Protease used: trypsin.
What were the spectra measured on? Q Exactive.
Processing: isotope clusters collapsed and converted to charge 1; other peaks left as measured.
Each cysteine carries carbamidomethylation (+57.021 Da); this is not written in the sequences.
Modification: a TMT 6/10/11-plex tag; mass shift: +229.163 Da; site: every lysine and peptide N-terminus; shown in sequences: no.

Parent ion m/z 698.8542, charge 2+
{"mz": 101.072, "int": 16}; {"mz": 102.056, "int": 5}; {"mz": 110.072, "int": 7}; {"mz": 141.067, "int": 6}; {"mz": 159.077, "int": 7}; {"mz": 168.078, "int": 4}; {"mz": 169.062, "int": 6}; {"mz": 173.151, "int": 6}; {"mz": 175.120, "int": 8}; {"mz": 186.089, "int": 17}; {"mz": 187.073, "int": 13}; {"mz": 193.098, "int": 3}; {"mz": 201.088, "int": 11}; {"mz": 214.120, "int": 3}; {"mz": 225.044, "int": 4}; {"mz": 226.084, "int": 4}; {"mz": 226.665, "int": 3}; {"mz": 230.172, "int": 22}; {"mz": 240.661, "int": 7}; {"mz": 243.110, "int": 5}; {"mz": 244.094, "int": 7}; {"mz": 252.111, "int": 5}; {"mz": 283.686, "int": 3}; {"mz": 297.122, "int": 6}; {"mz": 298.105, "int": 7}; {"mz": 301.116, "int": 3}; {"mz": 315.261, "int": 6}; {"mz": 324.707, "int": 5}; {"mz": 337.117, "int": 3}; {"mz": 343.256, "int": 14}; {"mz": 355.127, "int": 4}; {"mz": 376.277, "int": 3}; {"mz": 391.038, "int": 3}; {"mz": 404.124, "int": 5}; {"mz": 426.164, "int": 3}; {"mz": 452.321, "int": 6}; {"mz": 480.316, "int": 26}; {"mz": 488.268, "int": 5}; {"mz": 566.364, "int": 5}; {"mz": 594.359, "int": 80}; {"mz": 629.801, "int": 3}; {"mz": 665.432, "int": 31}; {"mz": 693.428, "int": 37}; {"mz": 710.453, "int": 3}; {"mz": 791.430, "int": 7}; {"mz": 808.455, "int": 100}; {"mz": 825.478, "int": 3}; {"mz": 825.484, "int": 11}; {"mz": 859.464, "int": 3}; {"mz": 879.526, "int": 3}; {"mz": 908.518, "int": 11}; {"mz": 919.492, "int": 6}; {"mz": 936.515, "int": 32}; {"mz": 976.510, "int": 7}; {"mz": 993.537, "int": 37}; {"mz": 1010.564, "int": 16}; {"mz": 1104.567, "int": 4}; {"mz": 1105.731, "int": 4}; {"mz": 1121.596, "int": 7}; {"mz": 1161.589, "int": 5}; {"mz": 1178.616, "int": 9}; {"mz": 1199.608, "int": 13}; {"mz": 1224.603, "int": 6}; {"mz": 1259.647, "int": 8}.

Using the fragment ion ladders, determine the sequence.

The 2+ precursor at m/z 698.8542 corresponds to a neutral mass of 1395.694 Da.

b ions, from the N-terminus, starting at a proton (1.007):
b1 343.256: +342.249 = L/I with the terminal +229.16
b2 480.316: +137.060 = H
b3 594.359: +114.043 = N
b4 693.428: +99.069 = V
b5 808.455: +115.027 = D
b6 936.515: +128.060 = Q
b7 993.537: +57.022 = G
b8 1121.596: +128.059 = Q
b9 1178.616: +57.020 = G
From: last b ion; to: whole peptide (MH+ - H2O); difference: 200.07 = a gap that may be A + E (this step gives no order)

Sequence with mass gaps: LHNVDQGQG[200.07 Da]. I and L are not distinguished.

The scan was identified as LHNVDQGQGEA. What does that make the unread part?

EA weighs 200.080, for the gap of 200.07.
Calculated mass 1395.695 Da; observed 1395.694 Da.

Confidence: 99%
Marked peaks:
imm(Q): 101.072
imm(E): 102.056
imm(H): 110.072
int GE-CO: 159.077
int GE-H2O: 169.062
int QG: 186.089
int GE: 187.073
y2-H2O: 201.088
int NV: 214.120
cleaved tag: 230.172
int GQG: 243.110
int DQ: 244.094
int HN: 252.111
int DQG: 301.116
a1: 315.261
b1: 343.256
a2: 452.321
b2: 480.316
b7-H2O++: 488.268
a3: 566.364
b3: 594.359
a4: 665.432
b4: 693.428
b5-NH3: 791.430
b5: 808.455
a6: 908.518
b6-NH3: 919.492
b6: 936.515
b7-NH3: 976.510
b7: 993.537
b8-NH3: 1104.567
b8: 1121.596
b9-NH3: 1161.589
b9: 1178.616